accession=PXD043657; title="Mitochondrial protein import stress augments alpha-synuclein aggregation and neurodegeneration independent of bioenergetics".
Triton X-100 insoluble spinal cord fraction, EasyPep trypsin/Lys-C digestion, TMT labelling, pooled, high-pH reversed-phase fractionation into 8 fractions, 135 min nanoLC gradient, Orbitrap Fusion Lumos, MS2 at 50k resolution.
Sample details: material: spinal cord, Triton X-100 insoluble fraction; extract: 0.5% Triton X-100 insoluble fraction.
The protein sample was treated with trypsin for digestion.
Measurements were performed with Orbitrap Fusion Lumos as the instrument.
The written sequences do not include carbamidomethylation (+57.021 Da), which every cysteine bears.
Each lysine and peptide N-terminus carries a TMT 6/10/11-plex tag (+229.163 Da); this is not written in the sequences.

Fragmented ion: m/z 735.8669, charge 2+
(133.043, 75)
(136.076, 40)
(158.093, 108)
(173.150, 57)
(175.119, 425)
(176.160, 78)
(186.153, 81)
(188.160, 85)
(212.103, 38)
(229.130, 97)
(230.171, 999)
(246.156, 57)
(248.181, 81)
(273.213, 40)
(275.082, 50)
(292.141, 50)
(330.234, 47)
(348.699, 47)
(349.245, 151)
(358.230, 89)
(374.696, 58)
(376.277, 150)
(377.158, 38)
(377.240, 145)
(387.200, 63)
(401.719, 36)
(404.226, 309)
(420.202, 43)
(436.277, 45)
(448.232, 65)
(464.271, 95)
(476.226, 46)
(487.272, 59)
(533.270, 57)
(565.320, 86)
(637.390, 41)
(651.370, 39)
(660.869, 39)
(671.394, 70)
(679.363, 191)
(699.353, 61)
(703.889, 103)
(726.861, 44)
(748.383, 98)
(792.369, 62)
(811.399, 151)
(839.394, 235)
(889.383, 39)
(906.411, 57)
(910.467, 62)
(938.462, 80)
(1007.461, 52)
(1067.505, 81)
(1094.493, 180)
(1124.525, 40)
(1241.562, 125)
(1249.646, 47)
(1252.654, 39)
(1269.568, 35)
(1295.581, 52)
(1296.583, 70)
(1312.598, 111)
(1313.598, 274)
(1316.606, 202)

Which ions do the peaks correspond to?
133.043: imm. C(cam); 158.093: y1-NH3; 175.119: y1; 229.130: y2-NH3; 230.171: intact tag; 246.156: y2; 275.082: NC internal; 349.245: a1; 377.240: b1; 387.200: y4-NH3; 404.226: y4; 436.277: a2; 464.271: b2; 533.270: y5; 565.320: b3; 651.370: a4; 679.363: b4; 726.861: parent-H2O 2+; 792.369: y7; 811.399: a5; 839.394: b5; 889.383: y8-NH3; 906.411: y8; 910.467: a6; 938.462: b6; 1007.461: y9; 1067.505: b7; 1094.493: y10; 1124.525: b8

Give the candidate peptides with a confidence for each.
  FSTNCVEGTAR: very strong, 99%

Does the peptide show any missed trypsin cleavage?
The peptide contains none.

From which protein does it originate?
Sodium/potassium-transporting ATPase subunit alpha-1 (Atp1a1, Q8VDN2), residues 245 to 255; number of other genes with the same peptide: 3.

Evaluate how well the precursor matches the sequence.
Using the theoretical m/z of 735.8641, one obtains an error of +3.9 ppm.

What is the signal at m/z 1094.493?
mz=1094.493; ion=y10; description=the last 10 residues (STNCVEGTAR), charge 1+